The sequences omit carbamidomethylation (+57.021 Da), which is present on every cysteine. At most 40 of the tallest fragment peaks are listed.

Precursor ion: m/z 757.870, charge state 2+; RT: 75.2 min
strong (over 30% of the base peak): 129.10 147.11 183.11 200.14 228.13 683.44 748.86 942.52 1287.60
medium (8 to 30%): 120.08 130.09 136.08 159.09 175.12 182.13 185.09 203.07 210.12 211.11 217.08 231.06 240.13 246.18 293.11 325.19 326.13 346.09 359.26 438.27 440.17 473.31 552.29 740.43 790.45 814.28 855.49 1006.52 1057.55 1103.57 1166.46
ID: QVDDDSGDPLNLVK
Est. probability: 0.99
Modifications: none; Theoretical neutral mass: 1513.7260 Da; Intensity explained: 73%; Backbone bonds with an ion: 9 of 13; Protein match: Zinc finger protein 318 (ZNF318, Q5VUA4); Location: 2224-2237; Protein's organism: Homo sapiens; Measured neutral mass: 1513.725 Da
Identified fragments: 129.10 (y1-H2O); 130.09 (y1-NH3); 147.11 (y1); 200.14 (a2); 203.07 (internal-DS); 210.12 (b2-H2O); 211.11 (b2-NH3); 228.13 (b2); 231.06 (internal-DD); 246.18 (y2); 325.19 (internal-PLN); 326.13 (b3-NH3); 346.09 (internal-DDD); 359.26 (y3); 438.27 (internal-PLNL); 440.17 (b4-H2O); 473.31 (y4); 683.44 (y6); 748.86 (prec-H2O^2); 814.28 (b8-H2O); 855.49 (y8); 942.52 (y9); 1057.55 (y10); 1287.60 (y12)

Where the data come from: The sample material stems from Homo sapiens. Sample details: strain: K562; treatment: none (nuclear proteome); extract: nuclear extract, FASP digest; method: label-free, SAX fractionation; fraction: SAX pH 3. How were the ions fragmented? By HCD.